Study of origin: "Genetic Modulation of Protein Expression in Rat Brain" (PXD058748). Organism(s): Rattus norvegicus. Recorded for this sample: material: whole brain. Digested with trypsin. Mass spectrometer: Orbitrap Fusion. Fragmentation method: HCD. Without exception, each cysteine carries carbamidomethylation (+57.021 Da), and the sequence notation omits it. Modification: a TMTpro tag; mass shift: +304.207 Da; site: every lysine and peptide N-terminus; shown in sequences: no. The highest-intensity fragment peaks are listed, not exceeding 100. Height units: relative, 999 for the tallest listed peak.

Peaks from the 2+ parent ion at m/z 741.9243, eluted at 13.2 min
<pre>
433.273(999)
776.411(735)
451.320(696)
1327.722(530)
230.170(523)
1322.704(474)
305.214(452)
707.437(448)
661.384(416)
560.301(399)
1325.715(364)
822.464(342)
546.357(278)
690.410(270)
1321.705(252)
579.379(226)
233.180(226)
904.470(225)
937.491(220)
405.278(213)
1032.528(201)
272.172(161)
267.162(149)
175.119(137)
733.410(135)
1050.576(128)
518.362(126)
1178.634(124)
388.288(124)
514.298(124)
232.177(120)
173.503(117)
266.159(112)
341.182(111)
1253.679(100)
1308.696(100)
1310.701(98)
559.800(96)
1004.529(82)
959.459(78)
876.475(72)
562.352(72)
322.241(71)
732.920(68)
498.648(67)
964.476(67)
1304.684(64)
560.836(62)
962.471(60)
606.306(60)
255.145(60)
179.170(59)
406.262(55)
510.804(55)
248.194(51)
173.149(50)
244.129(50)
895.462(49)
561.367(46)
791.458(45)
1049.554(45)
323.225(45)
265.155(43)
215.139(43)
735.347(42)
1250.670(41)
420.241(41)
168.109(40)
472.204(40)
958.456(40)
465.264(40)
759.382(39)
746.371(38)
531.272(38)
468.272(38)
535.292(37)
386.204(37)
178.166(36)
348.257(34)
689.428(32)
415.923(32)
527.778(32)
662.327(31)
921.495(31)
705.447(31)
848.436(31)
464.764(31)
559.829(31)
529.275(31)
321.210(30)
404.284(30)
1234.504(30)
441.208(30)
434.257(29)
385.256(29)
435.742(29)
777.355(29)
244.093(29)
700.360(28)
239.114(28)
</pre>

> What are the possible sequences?
QIDDQQK, 99%

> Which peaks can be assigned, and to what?
int DQ: 244.093
cleaved tag: 305.214
a1: 405.278
b1: 433.273
y1: 451.320
int IDDQ: 472.204
a2: 518.362
b2: 546.357
y2-H2O: 561.367
y2-NH3: 562.352
y2: 579.379
b3: 661.384
y3-H2O: 689.428
y3-NH3: 690.410
y3: 707.437
prec-H2O++: 732.920
prec-NH3++: 733.410
b4-NH3: 759.382
b4: 776.411
y4: 822.464
a5: 876.475
b5: 904.470
y5: 937.491
a6: 1004.529
b6: 1032.528
y6: 1050.576

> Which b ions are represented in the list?
b1, b2, b3, b4, b5 and b6.